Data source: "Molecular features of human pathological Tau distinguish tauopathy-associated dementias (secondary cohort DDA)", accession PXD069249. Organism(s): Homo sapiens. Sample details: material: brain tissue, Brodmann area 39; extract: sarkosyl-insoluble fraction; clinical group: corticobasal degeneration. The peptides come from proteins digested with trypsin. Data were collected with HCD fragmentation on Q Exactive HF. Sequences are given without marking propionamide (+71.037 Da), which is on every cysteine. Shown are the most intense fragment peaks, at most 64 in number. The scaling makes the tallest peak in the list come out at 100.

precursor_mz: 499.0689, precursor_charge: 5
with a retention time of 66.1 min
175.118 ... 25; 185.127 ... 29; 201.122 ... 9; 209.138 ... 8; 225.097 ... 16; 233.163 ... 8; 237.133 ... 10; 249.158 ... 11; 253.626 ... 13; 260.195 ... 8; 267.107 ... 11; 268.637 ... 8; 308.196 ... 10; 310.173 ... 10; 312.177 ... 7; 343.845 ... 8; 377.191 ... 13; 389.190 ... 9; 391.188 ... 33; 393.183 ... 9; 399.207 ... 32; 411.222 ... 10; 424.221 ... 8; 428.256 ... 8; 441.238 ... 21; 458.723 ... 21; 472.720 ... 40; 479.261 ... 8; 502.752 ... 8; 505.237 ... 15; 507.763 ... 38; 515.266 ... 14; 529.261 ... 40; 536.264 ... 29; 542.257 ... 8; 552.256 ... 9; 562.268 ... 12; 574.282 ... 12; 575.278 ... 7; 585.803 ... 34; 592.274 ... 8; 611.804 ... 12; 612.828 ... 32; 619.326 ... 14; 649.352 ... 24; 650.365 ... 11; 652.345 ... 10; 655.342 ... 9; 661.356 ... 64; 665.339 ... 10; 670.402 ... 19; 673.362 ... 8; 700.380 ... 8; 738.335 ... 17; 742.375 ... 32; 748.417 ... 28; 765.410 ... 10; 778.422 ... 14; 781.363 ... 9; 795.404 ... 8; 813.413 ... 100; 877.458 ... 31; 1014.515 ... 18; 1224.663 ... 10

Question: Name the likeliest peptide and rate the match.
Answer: PASHPGPHYLLPPIHEVIHSHR - confident, 99%

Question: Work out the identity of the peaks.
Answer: y1 at 175.118; y2 at 312.177; y3 at 399.207; y4 at 536.264; y4 2+ at 268.637; y5 at 649.352; y6 at 748.417; y7 at 877.458; y8 at 1014.515; y8 2+ at 507.763; y10 at 1224.663; y10 2+ at 612.828; y11 2+ at 661.356; y11 3+ at 441.238; y18 3+ at 700.380; b4 at 393.183; b8 at 781.363; b8 2+ at 391.188; b9 2+ at 472.720; b10 2+ at 529.261; b11 2+ at 585.803; y11-H2O 2+ at 652.345; int. SH at 225.097; int. HE at 267.107; int. LPP at 308.196; int. HPGP at 389.190; int. IHEV at 479.261; int. PGPHY at 552.256; int. PGPHYL at 665.339; int. PPIHEV at 673.362

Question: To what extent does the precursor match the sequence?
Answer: m/z (calc) = 499.0679; error = +1.9 ppm.